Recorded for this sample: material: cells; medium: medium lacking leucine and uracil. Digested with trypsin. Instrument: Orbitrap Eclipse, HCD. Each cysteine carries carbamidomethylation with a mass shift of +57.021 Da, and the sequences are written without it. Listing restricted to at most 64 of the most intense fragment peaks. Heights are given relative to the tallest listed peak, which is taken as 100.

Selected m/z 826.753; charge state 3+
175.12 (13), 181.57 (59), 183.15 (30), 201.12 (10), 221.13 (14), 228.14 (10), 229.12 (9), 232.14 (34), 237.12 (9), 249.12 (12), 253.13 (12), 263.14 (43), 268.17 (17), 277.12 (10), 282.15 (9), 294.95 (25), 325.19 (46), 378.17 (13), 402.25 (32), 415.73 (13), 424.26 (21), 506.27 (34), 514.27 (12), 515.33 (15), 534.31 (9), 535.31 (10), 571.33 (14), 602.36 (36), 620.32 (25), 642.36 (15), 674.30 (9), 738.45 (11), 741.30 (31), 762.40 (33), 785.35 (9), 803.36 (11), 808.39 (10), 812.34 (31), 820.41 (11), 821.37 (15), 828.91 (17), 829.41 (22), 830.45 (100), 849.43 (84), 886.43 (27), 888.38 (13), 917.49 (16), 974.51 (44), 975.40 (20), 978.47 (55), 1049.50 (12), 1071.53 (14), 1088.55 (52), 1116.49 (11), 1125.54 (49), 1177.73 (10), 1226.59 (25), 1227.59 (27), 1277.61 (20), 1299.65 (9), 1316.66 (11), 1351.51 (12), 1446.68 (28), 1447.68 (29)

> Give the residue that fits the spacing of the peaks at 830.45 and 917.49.
The match is serine (S): gap 87.04, residue mass 87.03.

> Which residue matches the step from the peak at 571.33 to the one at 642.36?
Gap: 71.03 | Match: alanine (A) | Residue mass: 71.04

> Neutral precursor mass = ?
The m/z less the proton mass (1.00728), all multiplied by 3, is 2477.237 Da.

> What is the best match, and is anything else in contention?
1. GPK[+42.0106]VFAEDYLDINGSPINPYAR - secure

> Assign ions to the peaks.
175.12 (y1); 325.19 (b3); 415.73 (y7²⁺); 424.26 (b4); 506.27 (y4); 571.33 (b5); 620.32 (y5); 642.36 (b6); 830.45 (y7); 886.43 (b8); 917.49 (y8); 974.51 (y9); 978.47 (b18-NH3²⁺); 1049.50 (b9); 1071.53 (y10-NH3); 1088.55 (y10); 1277.61 (b11); 1299.65 (y12-NH3); 1316.66 (y12)

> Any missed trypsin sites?
No site was missed.

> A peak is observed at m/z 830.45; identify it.
m/z: 830.45 | Ion: y7 | Description: the last 7 residues (PINPYAR), charge 1+

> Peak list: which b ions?
b3, b4, b5, b6, b8, b9 and b11.